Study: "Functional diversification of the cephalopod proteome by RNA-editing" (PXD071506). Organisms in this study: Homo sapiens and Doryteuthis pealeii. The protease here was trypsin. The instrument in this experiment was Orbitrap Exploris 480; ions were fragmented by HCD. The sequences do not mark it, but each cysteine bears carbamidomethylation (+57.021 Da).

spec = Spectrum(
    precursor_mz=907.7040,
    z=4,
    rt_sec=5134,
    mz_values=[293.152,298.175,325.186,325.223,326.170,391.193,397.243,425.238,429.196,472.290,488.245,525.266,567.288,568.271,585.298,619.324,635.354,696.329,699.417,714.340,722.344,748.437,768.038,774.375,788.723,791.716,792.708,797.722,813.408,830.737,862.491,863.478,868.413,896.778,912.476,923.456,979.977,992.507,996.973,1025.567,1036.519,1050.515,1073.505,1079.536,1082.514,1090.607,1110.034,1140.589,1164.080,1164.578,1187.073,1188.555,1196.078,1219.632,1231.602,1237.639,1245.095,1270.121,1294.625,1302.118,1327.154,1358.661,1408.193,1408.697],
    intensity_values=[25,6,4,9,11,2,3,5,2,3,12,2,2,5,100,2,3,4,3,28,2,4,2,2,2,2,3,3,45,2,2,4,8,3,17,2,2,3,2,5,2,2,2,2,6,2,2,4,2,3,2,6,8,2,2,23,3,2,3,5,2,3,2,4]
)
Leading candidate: NLPVKFYIDESEEKEHLM[+15.9949]TAPDIVVEPPSER
Confidence: 99%
Mods: oxidation on M18
Mass error: +1.5 ppm
Share of listed intensity explained: 82%
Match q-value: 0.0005
Protein match: Anion exchange protein (Q8I8G6)
Position in protein: 1163-1193
Neutral mass: 3626.787 Da
Identified fragments: y5++ (293.152) | b3+ (325.186) | int PVK (325.223) | int PDI (326.170) | y3+ (391.193) | int PDIV (425.238) | int PVKF (472.290) | y4+ (488.245) | y5-H2O+ (567.288) | y5-NH3+ (568.271) | y5+ (585.298) | y11++ (619.324) | int PVKFY (635.354) | y6-H2O+ (696.329) | b6+ (699.417) | y6+ (714.340) | int PVKFYI (748.437) | b20+++ (797.722) | y7+ (813.408) | b22+++ (868.413) | y8+ (912.476) | b16++ (979.977) | y9+ (1025.567) | b17++ (1036.519) | b18++ (1110.034) | y10+ (1140.589) | b20-H2O++ (1187.073) | b20++ (1196.078) | b10+ (1219.632) | y11+ (1237.639) | b22++ (1302.118) | b23++ (1358.661) | b24++ (1408.193) | b24++ M+1 (1408.697)